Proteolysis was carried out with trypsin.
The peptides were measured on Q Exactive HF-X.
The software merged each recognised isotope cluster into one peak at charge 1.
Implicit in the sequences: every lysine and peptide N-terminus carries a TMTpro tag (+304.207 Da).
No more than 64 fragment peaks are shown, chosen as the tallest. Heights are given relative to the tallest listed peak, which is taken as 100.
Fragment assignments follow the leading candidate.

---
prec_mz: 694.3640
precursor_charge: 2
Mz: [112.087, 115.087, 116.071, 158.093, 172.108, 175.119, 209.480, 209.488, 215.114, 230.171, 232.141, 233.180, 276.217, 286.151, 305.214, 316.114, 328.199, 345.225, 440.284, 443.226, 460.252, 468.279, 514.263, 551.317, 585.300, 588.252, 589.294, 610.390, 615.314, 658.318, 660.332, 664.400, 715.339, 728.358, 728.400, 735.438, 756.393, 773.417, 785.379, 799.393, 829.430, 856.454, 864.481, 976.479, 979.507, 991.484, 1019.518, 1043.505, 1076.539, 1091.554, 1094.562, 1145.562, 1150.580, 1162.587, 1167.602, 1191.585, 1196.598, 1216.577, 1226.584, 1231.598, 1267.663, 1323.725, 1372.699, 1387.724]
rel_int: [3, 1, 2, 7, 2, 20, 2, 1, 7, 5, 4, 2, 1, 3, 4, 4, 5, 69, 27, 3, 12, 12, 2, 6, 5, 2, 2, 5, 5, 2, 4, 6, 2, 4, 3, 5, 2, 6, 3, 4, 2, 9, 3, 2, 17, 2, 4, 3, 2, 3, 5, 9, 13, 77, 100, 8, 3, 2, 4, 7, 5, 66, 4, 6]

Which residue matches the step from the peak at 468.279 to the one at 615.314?
The gap comes to 147.035. The residue that fits is methionine (M) with oxidation, residue mass 147.035.

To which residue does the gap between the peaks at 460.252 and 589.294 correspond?
The step is 129.042; glutamate (E) has residue mass 129.043 and matches it.

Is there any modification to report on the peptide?
Yes. Mods: oxidation on M2.

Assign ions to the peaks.
112.087 = immonium R-NH3, 158.093 = y1-NH3+, 175.119 = y1+, 215.114 = y2-NH3+, 232.141 = y2+, 305.214 = whole tag, 316.114 = internal-AED, 328.199 = y3-NH3+, 345.225 = y3+, 440.284 = a1+, 443.226 = y4-NH3+, 460.252 = y4+, 468.279 = b1+, 551.317 = b2-CH4SO+, 589.294 = y5+, 615.314 = b2+, 660.332 = y6+, 664.400 = b3-CH4SO+, 728.400 = b3+, 735.438 = b4-CH4SO+, 756.393 = y7-NH3+, 773.417 = y7+, 856.454 = y8-CH4SO+, 864.481 = b5-CH4SO+, 979.507 = b6-CH4SO+, 1043.505 = b6+, 1387.724 = p+

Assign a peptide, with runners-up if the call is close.
YM[Oxidation]IAEDLGR
Confidence: 99%